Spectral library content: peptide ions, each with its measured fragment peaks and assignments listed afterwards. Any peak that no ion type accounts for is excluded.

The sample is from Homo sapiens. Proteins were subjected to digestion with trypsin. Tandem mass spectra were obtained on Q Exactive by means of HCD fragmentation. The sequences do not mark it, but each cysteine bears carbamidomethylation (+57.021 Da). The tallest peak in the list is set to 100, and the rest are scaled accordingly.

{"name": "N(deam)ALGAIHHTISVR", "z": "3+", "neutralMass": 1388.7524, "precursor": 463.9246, "mz": [158.09, 159.08, 171.11, 175.12, 187.07, 197.13, 215.14, 221.10, 223.16, 239.11, 242.15, 247.13, 251.15, 274.19, 275.13, 300.16, 322.19, 344.19, 347.70, 356.71, 361.22, 379.21, 416.23, 425.24, 474.30, 481.78, 517.30, 536.80, 545.81, 557.34, 575.35, 593.35, 602.35, 629.36, 694.40, 712.41, 849.47], "h": [3, 80, 9, 22, 43, 3, 3, 3, 4, 4, 15, 4, 8, 3, 14, 4, 4, 3, 10, 17, 11, 20, 16, 60, 15, 10, 10, 13, 93, 3, 57, 5, 37, 3, 11, 100, 34], "label": ["y1-NH3", "a2", "internal LG", "y1", "b2", "internal TI-H2O", "internal TI", "internal HT-H2O", "internal IH-CO", "internal HT", "internal ALG", "internal HH-CO", "internal IH", "y2", "internal HH", "b3", "internal AIH", "y3-NH3", "y6-H2O++", "y6++", "y3", "internal GAIH", "y7-H2O++", "y7++", "y4", "y8++", "y9++", "y10-H2O++", "y10++", "y5-H2O", "y5", "y11-H2O++", "y11++", "y12-NH3++", "y6-H2O", "y6", "y7"]}
Estimated confidence: 98%

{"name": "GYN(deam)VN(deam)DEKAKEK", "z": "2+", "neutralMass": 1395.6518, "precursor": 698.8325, "mz": [129.10, 130.09, 136.08, 147.11, 187.11, 193.10, 215.10, 221.09, 258.15, 276.16, 279.10, 330.13, 336.12, 360.10, 404.25, 407.19, 415.23, 424.23, 435.19, 444.21, 457.28, 472.74, 475.29, 481.74, 488.20, 522.27, 531.28, 550.21, 579.79, 580.29, 588.79, 603.38, 689.83, 714.42, 732.43, 829.44, 847.45, 944.47, 962.48, 1043.54, 1061.55, 1176.58], "h": [19, 5, 21, 8, 24, 67, 7, 39, 9, 10, 9, 6, 100, 5, 8, 12, 3, 11, 7, 4, 6, 5, 12, 20, 4, 4, 18, 4, 4, 4, 13, 10, 9, 3, 17, 4, 47, 11, 74, 4, 14, 14], "label": ["y1-H2O", "y1-NH3", "imm Y", "y1", "internal N(deam)V-CO", "a2", "internal N(deam)V", "b2", "y2-H2O", "y2", "internal YN(deam)", "internal N(deam)VN(deam)", "b3", "internal N(deam)DE", "y3", "a4", "y7-H2O++", "y7++", "b4", "internal DEKA", "y4-H2O", "y8-H2O++", "y4", "y8++", "internal N(deam)DEK", "y9-H2O++", "y9++", "b5", "y10-H2O++", "y10-H2O++ iso1", "y10++", "y5", "precursor-H2O++", "y6-H2O", "y6", "y7-H2O", "y7", "y8-H2O", "y8", "y9-H2O", "y9", "y10"]}
Estimated confidence: 99%

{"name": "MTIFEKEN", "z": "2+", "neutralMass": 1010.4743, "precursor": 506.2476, "mz": [133.06, 205.10, 215.09, 233.10, 244.09, 262.11, 328.17, 369.18, 373.17, 387.19, 390.20, 405.22, 501.23, 502.22, 519.24, 534.26, 649.29, 666.31, 762.37, 779.40, 880.45], "h": [8, 81, 64, 53, 13, 8, 25, 12, 17, 20, 100, 23, 16, 11, 47, 48, 19, 97, 11, 28, 17], "label": ["y1", "a2", "b2-H2O", "b2", "y2-H2O", "y2", "b3-H2O", "internal EKE-H2O", "y3-NH3", "internal EKE", "y3", "internal FEK", "y4-H2O", "y4-NH3", "y4", "internal FEKE", "y5-NH3", "y5", "y6-NH3", "y6", "y7"]}
Estimated confidence: 99%

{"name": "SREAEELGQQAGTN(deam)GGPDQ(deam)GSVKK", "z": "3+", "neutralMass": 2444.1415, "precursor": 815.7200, "mz": [129.10, 130.09, 147.11, 186.09, 257.12, 275.21, 314.14, 408.20, 430.23, 436.71, 444.22, 458.74, 487.25, 500.74, 518.33, 544.77, 556.25, 564.77, 565.27, 573.26, 595.29, 600.29, 623.80, 647.37, 650.31, 659.31, 702.31, 714.34, 762.40, 809.71, 810.05, 859.45, 872.41, 916.48, 973.50, 1000.47, 1088.53, 1101.51, 1128.53, 1171.55, 1189.57, 1199.57, 1228.58, 1246.59, 1256.60, 1317.62, 1428.65, 1472.66, 1473.67], "h": [45, 12, 18, 33, 11, 23, 12, 16, 39, 18, 11, 11, 76, 19, 38, 29, 12, 27, 31, 45, 13, 21, 14, 67, 12, 13, 100, 14, 29, 22, 46, 41, 74, 32, 80, 91, 61, 15, 38, 14, 25, 31, 27, 76, 20, 46, 13, 22, 24], "label": ["y1-H2O", "y1-NH3", "y1", "internal GQ", "internal QQ", "y2", "internal GQQ", "b7++", "y8++", "b8++", "b4", "y9++", "y10++", "b9++", "y5", "y11++", "b10-NH3++", "b10++", "b10++ iso1", "b5", "y12++", "b11++", "y13++", "y6", "y14-H2O++", "y14++", "b6", "y15-H2O++", "y7", "precursor-H2O+++", "precursor-NH3+++", "y8", "b8", "y9", "y10", "b9", "y11", "y22++", "b10", "y12-H2O", "y12", "b11", "y13-H2O", "y13", "b12", "y14", "y15-NH3", "b14", "b14 iso1"]}
Estimated confidence: 99%